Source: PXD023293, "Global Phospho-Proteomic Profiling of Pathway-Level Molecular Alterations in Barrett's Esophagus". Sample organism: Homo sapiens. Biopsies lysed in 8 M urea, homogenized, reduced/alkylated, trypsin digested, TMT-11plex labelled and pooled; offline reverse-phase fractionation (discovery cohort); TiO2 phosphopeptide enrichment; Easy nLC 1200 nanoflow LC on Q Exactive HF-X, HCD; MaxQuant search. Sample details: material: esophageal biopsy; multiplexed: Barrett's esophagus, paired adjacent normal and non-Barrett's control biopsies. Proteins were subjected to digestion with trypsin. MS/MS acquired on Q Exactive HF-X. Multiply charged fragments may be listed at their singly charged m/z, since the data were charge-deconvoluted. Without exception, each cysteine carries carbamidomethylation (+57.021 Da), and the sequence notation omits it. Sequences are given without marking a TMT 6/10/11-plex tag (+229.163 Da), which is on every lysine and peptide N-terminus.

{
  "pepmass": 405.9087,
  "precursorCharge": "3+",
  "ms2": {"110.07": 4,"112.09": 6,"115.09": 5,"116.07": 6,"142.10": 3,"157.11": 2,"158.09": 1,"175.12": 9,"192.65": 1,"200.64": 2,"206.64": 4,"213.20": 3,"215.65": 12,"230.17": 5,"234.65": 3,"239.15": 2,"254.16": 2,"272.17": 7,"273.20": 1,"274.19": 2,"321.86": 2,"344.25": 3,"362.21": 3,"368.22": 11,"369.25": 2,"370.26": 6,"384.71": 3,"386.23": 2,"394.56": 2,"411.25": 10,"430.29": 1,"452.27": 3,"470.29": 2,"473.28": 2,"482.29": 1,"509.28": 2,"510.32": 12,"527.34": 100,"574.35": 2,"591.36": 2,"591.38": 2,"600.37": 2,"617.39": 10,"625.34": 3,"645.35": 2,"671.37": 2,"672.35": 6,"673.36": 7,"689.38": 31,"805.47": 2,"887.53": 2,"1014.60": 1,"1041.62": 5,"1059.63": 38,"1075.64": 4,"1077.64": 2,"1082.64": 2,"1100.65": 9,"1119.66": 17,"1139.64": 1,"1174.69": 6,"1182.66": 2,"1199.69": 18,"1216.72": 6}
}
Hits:
* RTSDVRRP (strong, 95%)
Chemical formula: C47[13C]4H91N18[15N]O15
Intensity explained: 47%
Bond coverage: 4 of 7
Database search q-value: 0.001
Measured neutral mass: 1214.704 Da
Peak identities: y4+ 527.34, b4+ 689.38, y4-NH3+ 510.32, y3-NH3+ 411.25, b7+ 1100.65, y2+ 272.17, y1+ 116.07, R-NH3 immonium 112.09, b4-NH3+ 672.35, cleaved tag 230.17, y5-NH3+ 625.34, b2-NH3+ 470.29, y2-H2O+ 254.16, b7-H2O+ 1082.64, b4-H2O+ 671.37, b3+ 574.35